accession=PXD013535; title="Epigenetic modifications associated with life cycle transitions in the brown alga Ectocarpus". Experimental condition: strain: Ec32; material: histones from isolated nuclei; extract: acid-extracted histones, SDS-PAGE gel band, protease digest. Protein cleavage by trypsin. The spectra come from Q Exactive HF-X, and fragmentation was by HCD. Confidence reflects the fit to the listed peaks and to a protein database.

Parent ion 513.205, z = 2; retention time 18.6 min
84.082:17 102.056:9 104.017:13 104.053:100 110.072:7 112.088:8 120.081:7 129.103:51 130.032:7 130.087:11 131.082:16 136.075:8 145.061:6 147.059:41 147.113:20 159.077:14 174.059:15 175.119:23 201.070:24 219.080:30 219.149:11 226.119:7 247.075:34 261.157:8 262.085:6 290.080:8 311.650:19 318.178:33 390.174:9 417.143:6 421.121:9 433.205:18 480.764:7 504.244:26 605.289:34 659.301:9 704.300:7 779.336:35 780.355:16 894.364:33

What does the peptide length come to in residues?
Number of residues: 9.

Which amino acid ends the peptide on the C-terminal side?
K, lysine.

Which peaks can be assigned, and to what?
[(84.082, "imm(K-NH3)"), (104.053, "imm(M)"), (129.103, "y1-H2O"), (130.087, "y1-NH3"), (147.113, "y1"), (219.080, "a2"), (247.075, "b2"), (261.157, "y2"), (262.085, "int. DC(pam)-CO"), (290.080, "int. DC(pam)"), (318.178, "y3"), (390.174, "y7²⁺"), (421.121, "b3"), (433.205, "y4"), (504.244, "y5"), (605.289, "y6"), (779.336, "y7"), (894.364, "y8")]

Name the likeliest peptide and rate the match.
MDC(pam)TADGNK
Reliability: 0.90

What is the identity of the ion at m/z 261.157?
Peak m/z 261.157 -> y2: the last 2 residues (NK), charge 1+.

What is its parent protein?
protein disulfide-isomerase (Pdi5, D8LG24), residues 92 to 100.